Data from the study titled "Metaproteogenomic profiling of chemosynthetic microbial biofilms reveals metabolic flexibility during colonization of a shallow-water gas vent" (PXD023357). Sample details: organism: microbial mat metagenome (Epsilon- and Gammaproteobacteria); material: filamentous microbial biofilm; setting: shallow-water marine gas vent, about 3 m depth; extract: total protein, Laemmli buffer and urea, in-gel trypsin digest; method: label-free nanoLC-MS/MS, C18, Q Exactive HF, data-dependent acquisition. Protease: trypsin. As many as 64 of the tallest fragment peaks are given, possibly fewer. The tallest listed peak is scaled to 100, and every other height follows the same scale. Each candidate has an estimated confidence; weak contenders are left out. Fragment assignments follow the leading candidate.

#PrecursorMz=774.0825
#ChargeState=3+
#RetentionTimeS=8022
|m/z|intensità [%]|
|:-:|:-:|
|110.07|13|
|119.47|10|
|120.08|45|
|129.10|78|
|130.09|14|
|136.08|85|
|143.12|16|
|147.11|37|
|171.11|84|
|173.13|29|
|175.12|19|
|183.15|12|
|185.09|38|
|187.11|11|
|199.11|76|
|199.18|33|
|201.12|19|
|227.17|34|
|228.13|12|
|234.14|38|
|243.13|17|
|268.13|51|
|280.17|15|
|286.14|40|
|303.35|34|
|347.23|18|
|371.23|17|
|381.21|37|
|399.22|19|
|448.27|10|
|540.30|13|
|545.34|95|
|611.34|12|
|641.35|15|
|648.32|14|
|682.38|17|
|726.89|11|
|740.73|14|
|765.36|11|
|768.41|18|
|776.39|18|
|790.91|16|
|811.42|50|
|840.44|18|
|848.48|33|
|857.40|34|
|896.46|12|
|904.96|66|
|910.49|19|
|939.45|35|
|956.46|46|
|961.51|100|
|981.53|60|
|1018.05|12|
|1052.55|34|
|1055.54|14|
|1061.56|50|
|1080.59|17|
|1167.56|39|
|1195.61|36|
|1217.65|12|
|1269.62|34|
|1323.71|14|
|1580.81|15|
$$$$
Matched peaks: 147.11: y1 +K; 234.14: y2 +S; 347.23: y3 +L; 448.27: y4 +T; 611.34: y5 +Y; 682.38: y6 +A; 811.42: y7 +E; 910.49: y8 +V; 981.53: y9 +A; 1080.59: y10 +V; 1195.61: y11 +D; 1323.71: y12 +K; 1580.81: y15 +EGA; 790.91: y15 2+; 840.44: y16 2+ +V; 904.96: y17 2+ +E; 961.51: y18 2+ +L; 1018.05: y19 2+ +I; 1061.56: y20 2+ +S; 199.11: b2 +TP; 286.14: b3 +S; 399.22: b4 +I; 641.35: b6 +LE; 129.10: y1-H2O; 130.09: y1-NH3; 896.46: y17-NH3 2+; 1052.55: y20-H2O 2+; 268.13: b3-H2O; 381.21: b4-H2O; 171.11: a2; 371.23: a4; 173.13: int SI-CO; 185.09: int PS; 199.18: int IL-CO; 201.12: int SI; 227.17: int IL; 243.13: int LE; 540.30: int PSILE; 136.08: Imm-Y
Peptide call: TPSILEVEGAKDVAVEAYTLSK
Match confidence: 99%
Mods: none
Chemical formula: C103H170N24O36
Precursor error: +2.0 ppm
Matched intensity: 69%
Observed mass: 2319.226 Da
Stretches of unproven order: T1-P2, E8-A10